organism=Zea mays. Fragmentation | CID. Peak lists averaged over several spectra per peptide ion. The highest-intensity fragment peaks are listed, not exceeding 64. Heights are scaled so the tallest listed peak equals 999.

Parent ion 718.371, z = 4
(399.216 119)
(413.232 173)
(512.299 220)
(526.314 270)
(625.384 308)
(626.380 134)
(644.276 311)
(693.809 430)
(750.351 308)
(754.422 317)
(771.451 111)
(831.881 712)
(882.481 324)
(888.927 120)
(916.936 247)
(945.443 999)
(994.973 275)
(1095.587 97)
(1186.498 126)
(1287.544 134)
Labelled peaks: 1186.498 y11 | 1287.544 y12 | 644.276 y12^2 | 693.809 y13^2 | 750.351 y14^2 | 831.881 y15^2 | 916.936 y17^2 | 945.443 y18^2 | 994.973 y19^2 | 526.314 b5 | 625.384 b6 | 754.422 b7 | 882.481 b8 | 1095.587 b11 | 399.216 int LDAV | 413.232 int ILDA | 626.380 b6 isotope
Proposed sequence: IILDAVEQVGGIYLVTADHGNAEDMVK - 0.90
Modified residues: none
Calculated monoisotopic mass: 2869.4532 Da
Backbone bonds with an ion: 12 of 26
Protein match: 2,3-bisphosphoglycerate-independent phosphoglycerate mutase (P30792)
Organism: Zea mays
Residues whose order the peaks leave open: I1-A5, A17-K27